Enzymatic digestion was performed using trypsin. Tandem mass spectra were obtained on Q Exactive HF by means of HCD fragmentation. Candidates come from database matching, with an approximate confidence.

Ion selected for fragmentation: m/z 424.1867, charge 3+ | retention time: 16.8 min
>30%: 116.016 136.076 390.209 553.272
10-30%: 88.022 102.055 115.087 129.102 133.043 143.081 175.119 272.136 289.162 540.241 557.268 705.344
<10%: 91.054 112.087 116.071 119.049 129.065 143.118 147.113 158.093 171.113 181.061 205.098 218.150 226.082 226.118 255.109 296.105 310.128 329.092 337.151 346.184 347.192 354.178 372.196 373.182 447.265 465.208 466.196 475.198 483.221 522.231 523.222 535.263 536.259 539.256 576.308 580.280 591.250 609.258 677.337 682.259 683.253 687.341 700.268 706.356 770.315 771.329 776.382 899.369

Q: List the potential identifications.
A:
- ENKEGC[Carbamidomethyl]YTNR, secure

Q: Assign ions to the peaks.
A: 136.076 (imm(Y)), 390.209 (y3), 553.272 (y4), 289.162 (y2), 175.119 (y1), 133.043 (imm(C(cam))), 102.055 (a1), 540.241 (b5-H2O), 272.136 (y2-NH3), 535.263 (y4-H2O), 483.221 (b4-H2O), 373.182 (y3-NH3), 354.178 (b3-H2O), 700.268 (b6-H2O), 226.082 (b2-H2O), 899.369 (y7), 112.087 (imm(R-NH3)), 158.093 (y1-NH3), 475.198 (int(KEGC[Carbamidomethyl])), 372.196 (y3-H2O)

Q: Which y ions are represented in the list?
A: y1, y2, y3, y4 and y7.

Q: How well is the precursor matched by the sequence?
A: The m/z should be 424.1875 in theory, so the error is -2.0 ppm.

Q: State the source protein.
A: GTPase IMAP family member 4 (GIMAP4, Q9NUV9), residues 215 to 224.

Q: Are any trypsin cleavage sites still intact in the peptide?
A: 1 found, after K3.